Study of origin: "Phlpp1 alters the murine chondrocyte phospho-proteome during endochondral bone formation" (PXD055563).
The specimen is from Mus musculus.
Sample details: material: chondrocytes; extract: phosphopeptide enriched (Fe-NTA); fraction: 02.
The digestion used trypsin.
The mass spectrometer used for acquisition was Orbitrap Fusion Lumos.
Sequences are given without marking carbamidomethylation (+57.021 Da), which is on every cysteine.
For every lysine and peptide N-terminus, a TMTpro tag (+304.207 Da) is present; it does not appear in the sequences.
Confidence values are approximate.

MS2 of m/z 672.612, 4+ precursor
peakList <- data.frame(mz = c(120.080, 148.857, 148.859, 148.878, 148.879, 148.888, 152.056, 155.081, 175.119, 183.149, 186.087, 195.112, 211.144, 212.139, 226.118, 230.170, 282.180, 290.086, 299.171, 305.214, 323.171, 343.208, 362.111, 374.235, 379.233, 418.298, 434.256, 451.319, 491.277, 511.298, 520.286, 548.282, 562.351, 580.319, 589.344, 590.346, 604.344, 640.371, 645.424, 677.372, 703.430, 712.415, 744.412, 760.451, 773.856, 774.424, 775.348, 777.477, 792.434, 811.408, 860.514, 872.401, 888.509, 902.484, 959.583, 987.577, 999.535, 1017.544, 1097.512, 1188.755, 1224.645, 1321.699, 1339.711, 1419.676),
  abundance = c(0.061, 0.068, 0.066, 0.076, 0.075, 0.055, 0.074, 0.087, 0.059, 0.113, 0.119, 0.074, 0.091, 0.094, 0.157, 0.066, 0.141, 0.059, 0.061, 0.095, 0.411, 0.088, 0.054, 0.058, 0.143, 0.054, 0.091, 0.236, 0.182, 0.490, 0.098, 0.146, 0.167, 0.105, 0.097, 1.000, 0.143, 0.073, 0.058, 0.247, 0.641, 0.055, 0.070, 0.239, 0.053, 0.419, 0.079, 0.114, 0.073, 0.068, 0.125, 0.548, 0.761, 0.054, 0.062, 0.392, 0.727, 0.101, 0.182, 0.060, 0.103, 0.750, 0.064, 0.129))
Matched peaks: y1 at 175.12, y3 at 343.21, y5 at 511.30, y7 at 775.35, y8 at 872.40, y11 at 1097.51, y14 at 1419.68, b1 at 434.26, b2 at 491.28, b3 at 590.35, b4 at 703.43, b5 at 760.45, b6 at 888.51, b7 at 987.58, y6-H3PO4 at 580.32, y7-H3PO4 at 677.37, y8-H3PO4 at 774.42, y10-H3PO4 at 902.48, y11-H3PO4 at 999.54, y13-H3PO4 at 1224.65, y14-H3PO4 at 1321.70, a3 at 562.35, a6 at 860.51, a7 at 959.58, int(PG) at 155.08, int(PL-CO) at 183.15, int(GQ) at 186.09, int(PP) at 195.11, int(PL) at 211.14, int(PQ) at 226.12, int(PLA) at 282.18, int(LGQ) at 299.17, int(PPQ) at 323.17, int(PPS(ph)) at 362.11, int(PLAP) at 379.23, int(PPQPGA) at 548.28, int(PLAPPQ) at 604.34, tag ion at 305.21
Match: EGVLGQVPLAPPQPGAPPS(ph)PAPAR
Estimated confidence: 99%
Chemical formula: C112[13C]7H193N30[15N]2O36P
Monoisotopic mass: 2686.4168 Da
Intensity explained: 82%
Bonds covered: 14 of 23
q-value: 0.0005
Source protein: Protein PRRC2A (Prrc2a, Q7TSC1)
Location: 1127-1150
Species: Mus musculus
Measured neutral mass: 2686.419 Da